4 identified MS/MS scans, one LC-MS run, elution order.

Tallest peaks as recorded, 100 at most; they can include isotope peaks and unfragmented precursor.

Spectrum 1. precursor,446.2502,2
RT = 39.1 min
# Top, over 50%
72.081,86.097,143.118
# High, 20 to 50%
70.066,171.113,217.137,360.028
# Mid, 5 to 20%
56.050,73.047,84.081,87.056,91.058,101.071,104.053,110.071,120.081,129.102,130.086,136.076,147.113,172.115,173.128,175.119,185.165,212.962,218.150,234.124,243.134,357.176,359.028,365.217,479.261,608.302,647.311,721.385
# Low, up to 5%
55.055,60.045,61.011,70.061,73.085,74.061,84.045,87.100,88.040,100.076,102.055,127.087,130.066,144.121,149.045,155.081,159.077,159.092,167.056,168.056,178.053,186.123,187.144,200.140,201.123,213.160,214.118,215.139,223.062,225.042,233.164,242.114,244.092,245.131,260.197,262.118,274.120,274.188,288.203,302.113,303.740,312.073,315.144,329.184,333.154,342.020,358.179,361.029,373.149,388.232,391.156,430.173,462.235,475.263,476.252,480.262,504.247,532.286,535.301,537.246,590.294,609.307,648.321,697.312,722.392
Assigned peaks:
147.11 → y1
218.15 → y2
365.22 → y3
479.26 → y4
608.30 → y5
721.39 → y6
171.11 → b2
129.10 → y1-H2O
130.09 → y1-NH3
200.14 → y2-H2O
201.12 → y2-NH3
462.24 → y4-NH3
590.29 → y5-H2O
143.12 → a2
185.17 → internal-VL-CO
213.16 → internal-VL
215.14 → internal-LE-CO
234.12 → internal-NF-CO
243.13 → internal-LE
244.09 → internal-EN
262.12 → internal-NF
333.15 → internal-NFA
357.18 → internal-LEN
504.25 → internal-LENF
72.08 → immonium V
84.05 → immonium E-H2O
84.08 → immonium K-NH3
86.10 → immonium L/I
87.06 → immonium N
102.06 → immonium E
120.08 → immonium F
73.09 → immonium V M+1
87.10 → immonium L/I M+1
144.12 → a2 M+1
358.18 → internal-LEN M+1
480.26 → y4 M+1
609.31 → y5 M+1
722.39 → y6 M+1
Ranking:
1. AVLENFAK, 0.99
Error: -0.4 ppm | Observed mass: 890.486 Da | Peptide ends: one end was not made by the enzyme

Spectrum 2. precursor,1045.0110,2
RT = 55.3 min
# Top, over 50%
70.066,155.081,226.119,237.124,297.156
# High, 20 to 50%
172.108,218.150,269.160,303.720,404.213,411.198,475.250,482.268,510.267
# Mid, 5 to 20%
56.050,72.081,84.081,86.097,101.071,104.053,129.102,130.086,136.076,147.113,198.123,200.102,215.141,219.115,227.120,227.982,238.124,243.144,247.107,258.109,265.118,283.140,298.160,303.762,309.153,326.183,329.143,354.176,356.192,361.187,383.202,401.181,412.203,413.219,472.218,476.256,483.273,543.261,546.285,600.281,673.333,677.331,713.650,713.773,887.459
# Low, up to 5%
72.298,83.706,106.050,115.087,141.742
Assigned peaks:
147.11 → y1
218.15 → y2
404.21 → y4
475.25 → y5
546.29 → y6
677.33 → y7
887.46 → y9
265.12 → b2
129.10 → y1-H2O
130.09 → y1-NH3
247.11 → b2-H2O
401.18 → b4-H2O
472.22 → b5-H2O
600.28 → b7-H2O
237.12 → a2
200.10 → internal-GAA
226.12 → internal-PGA
258.11 → internal-AGE
297.16 → internal-PGAA
329.14 → internal-AAGE
354.18 → internal-PGAAG
411.20 → internal-PGAAGG
413.22 → internal-PLMA
70.07 → immonium P
72.08 → immonium V
84.08 → immonium K-NH3
86.10 → immonium L/I
104.05 → immonium M
136.08 → immonium Y
227.12 → internal-PGA M+1
238.12 → a2 M+1
298.16 → internal-PGAA M+1
412.20 → internal-PGAAGG M+1
476.26 → y5 M+1
Ranking:
1. TYPGAAGGVYYTPLMAAGEAK picked at isotope +1, 0.90
Observed mass: 2088.007 Da (M+1 peak)

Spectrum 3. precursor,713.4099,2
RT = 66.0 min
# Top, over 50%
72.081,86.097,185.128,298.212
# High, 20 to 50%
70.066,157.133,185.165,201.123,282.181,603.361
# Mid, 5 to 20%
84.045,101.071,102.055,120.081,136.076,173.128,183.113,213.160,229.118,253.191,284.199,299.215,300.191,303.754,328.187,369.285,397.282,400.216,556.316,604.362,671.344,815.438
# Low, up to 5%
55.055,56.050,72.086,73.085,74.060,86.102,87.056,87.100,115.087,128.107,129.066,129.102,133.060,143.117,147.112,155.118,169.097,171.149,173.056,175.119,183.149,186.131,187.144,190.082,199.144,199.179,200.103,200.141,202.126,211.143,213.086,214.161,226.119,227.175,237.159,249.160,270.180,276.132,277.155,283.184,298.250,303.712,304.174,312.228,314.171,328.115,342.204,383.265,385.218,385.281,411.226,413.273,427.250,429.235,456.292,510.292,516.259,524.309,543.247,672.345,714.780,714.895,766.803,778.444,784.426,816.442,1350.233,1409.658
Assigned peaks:
300.19 → y3
456.29 → y4
603.36 → y5
815.44 → y7
185.13 → b2
298.21 → b3
397.28 → b4
282.18 → y3-H2O
157.13 → a2
369.29 → a4
169.10 → internal-PA
171.15 → internal-VV-CO
185.17 → internal-LV-CO
199.14 → internal-VV
199.18 → internal-LL-CO
213.09 → internal-DP
213.16 → internal-LV
227.18 → internal-LL
304.17 → internal-FR
312.23 → internal-LVV
314.17 → internal-VVD
328.12 → internal-DPD
411.23 → internal-VVDP
516.26 → internal-PDFR
70.07 → immonium P
72.08 → immonium V
86.10 → immonium L/I
120.08 → immonium F
73.09 → immonium V M+1
87.10 → immonium L/I M+1
186.13 → b2 M+1
214.16 → internal-LV M+1
283.18 → y3-H2O M+1
299.22 → b3 M+1
604.36 → y5 M+1
816.44 → y7 M+1
Ranking:
1. ALLVVDPDFRPAL, 0.99
Error: +1.7 ppm | Protein: Small ribosomal subunit protein uS9 (rpsI, A0A3F3HGJ4) | Residues: 87-99 | Observed mass: 1424.805 Da | Peptide ends: one end was not made by the enzyme

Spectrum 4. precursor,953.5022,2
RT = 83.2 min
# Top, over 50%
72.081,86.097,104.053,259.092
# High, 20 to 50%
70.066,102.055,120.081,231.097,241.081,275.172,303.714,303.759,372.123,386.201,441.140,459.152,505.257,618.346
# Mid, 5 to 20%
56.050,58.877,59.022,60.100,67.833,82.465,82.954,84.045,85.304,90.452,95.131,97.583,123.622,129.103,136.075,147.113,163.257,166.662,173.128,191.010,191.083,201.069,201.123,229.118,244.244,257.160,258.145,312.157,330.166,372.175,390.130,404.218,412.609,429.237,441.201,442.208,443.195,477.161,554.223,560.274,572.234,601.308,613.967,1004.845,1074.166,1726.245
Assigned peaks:
147.11 → y1
275.17 → y2
404.22 → y3
505.26 → y4
618.35 → y5
259.09 → b2
390.13 → b3
477.16 → b4
129.10 → y1-H2O
257.16 → y2-H2O
258.15 → y2-NH3
386.20 → y3-H2O
601.31 → y5-NH3
241.08 → b2-H2O
372.12 → b3-H2O
459.15 → b4-H2O
572.23 → b5-H2O
102.06 → a1
231.10 → a2
173.13 → internal-SL-CO
201.12 → internal-SL
229.12 → internal-VE
429.24 → internal-SLVE
72.08 → immonium V
84.05 → immonium E-H2O
86.10 → immonium L/I
104.05 → immonium M
Ranking:
1. EEMSLVEIATAILTEQK picked at isotope +1, 0.99
Protein: Probable DNA-directed RNA polymerase subunit delta (rpoE, A0A3F3GYY6) | Residues: 11-27 | Observed mass: 1904.990 Da (M+1 peak)

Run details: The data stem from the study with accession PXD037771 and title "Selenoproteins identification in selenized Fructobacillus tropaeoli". Origin (species): Fructobacillus tropaeoli. Sample conditions: strain: CRL 2034; material: cell-free extract; medium: MRSf; time: 24 h growth; extract: size-exclusion chromatography selenium peak fraction, trypsin digest. The proteins were cleaved with trypsin. Recorded with HCD fragmentation (instrument: Q Exactive HF).